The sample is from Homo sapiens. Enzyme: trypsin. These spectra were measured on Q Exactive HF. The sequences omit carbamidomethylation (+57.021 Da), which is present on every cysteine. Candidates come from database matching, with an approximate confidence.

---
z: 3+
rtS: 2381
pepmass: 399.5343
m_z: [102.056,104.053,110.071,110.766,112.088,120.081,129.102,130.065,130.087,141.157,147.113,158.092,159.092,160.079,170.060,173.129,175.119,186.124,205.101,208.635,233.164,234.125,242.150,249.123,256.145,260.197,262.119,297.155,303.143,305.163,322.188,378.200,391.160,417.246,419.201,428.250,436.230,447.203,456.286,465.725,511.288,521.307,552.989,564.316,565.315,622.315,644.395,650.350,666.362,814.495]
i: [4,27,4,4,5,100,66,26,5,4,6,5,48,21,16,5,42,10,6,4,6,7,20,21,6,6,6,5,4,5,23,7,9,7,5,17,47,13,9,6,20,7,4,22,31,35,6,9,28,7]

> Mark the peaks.
m/z 102.056: imm. E
m/z 104.053: imm. M
m/z 112.088: imm. R-NH3
m/z 120.081: imm. F
m/z 158.092: y1-NH3
m/z 159.092: imm. W
m/z 175.119: y1
m/z 186.124: b2
m/z 234.125: internal NF-CO
m/z 262.119: internal NF
m/z 297.155: b3-H2O
m/z 303.143: y4-NH3++
m/z 305.163: y2-NH3
m/z 322.188: y2
m/z 378.200: p-CH4SO+++
m/z 419.201: y3-NH3
m/z 428.250: b4
m/z 436.230: y3
m/z 447.203: internal LM[+15.9949]W
m/z 511.288: b5-CH4SO
m/z 622.315: y4

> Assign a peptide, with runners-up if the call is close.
{"GKELM[+15.9949]WNFR": "confident, 99%"}

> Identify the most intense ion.
m/z 120.081 is identified as imm. F, representing the immonium ion of phenylalanine.